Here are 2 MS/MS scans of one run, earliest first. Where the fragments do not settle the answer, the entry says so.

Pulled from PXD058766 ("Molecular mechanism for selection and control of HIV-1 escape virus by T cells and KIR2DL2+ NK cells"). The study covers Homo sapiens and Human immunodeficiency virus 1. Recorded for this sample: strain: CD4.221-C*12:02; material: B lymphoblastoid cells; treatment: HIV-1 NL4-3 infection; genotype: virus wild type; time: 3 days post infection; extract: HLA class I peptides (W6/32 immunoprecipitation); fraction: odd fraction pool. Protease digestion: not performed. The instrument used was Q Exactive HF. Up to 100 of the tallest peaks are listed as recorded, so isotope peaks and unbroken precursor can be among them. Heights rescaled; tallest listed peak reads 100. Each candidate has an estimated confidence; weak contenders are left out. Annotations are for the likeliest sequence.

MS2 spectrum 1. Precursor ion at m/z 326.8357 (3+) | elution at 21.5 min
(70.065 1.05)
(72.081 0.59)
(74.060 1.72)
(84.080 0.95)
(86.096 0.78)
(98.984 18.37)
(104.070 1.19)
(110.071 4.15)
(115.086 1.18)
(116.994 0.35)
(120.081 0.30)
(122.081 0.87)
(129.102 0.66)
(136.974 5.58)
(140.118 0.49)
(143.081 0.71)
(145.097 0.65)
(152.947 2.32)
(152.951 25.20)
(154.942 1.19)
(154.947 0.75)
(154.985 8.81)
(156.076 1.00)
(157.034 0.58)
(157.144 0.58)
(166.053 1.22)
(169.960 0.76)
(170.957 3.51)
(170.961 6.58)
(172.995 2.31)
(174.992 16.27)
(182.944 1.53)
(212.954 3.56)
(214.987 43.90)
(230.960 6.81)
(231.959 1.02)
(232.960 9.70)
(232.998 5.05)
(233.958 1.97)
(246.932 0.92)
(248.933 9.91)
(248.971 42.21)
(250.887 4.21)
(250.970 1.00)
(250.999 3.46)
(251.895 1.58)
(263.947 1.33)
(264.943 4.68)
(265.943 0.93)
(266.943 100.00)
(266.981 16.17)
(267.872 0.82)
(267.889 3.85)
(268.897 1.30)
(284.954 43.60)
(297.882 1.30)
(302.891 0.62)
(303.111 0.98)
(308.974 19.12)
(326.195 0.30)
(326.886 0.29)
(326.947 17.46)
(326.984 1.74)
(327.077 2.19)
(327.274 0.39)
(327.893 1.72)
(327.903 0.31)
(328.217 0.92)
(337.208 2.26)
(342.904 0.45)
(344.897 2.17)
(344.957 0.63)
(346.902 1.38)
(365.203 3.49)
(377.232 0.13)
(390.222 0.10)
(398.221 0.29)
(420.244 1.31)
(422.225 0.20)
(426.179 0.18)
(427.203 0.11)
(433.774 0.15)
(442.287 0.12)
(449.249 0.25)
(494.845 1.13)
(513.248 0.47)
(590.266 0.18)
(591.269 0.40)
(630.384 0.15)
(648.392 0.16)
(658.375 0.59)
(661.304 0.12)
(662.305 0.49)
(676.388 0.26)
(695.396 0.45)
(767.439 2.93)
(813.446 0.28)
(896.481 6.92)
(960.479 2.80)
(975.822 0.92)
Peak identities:
immonium P	70.065
immonium T	74.060
immonium L/I	86.096
immonium H	110.071
y1	166.053
y2	303.111
a3	337.208
b3	365.203
b7-H2O²⁺	398.221
y4-CH4SO	449.249
y4	513.248
a6	648.392
b6-H2O	658.375
b6	676.388
b7	813.446
Top candidate: RAHTPLHM(ox)
Confidence in the match: 0.60
Lower-ranked matches: another sequence or form, 0.40

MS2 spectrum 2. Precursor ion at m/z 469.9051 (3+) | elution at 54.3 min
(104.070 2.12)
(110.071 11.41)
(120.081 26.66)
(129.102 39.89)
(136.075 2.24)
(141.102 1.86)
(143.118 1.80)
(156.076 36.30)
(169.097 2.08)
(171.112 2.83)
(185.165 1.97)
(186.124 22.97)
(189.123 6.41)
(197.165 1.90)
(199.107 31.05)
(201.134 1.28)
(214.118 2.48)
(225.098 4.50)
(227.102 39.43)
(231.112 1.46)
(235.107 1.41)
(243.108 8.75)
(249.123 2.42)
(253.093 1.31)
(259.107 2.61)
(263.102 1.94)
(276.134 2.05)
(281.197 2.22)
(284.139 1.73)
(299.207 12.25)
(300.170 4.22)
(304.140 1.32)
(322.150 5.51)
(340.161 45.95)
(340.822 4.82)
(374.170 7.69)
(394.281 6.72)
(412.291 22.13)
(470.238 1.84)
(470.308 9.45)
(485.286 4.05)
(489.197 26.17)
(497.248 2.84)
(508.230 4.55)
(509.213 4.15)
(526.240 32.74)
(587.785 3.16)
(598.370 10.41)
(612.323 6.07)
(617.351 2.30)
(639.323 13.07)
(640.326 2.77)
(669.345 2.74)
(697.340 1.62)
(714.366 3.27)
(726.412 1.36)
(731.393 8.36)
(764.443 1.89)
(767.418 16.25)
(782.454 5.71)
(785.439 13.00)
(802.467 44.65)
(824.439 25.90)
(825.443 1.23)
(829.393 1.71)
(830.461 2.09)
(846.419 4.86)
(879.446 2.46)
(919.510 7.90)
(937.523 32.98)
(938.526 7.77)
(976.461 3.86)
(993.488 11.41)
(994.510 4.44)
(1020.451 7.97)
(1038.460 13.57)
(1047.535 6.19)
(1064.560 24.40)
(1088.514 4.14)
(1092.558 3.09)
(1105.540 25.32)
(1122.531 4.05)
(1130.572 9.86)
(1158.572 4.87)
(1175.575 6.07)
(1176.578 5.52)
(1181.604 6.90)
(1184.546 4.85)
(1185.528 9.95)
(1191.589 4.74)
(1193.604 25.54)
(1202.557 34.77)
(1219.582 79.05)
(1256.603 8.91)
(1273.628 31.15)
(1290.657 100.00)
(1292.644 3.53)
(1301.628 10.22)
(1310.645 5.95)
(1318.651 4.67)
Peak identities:
immonium F	120.081
y2-H2O	171.112
y2	189.123
a2	199.107
b2	227.102
b3	374.170
b4	489.197
y8	919.510
b9-NH3	1088.514
b9	1105.540
y10	1181.604
a10	1191.589
b10-NH3	1202.557
b10	1219.582
a11	1290.657
y11-H2O	1292.644
b11-NH3	1301.628
y11	1310.645
b11	1318.651
Top candidate: PEFDGKRFQNVA
Confidence in the match: 0.99
Lower-ranked matches: n/a
Mods: none
Cleavages seen: 7 of 11
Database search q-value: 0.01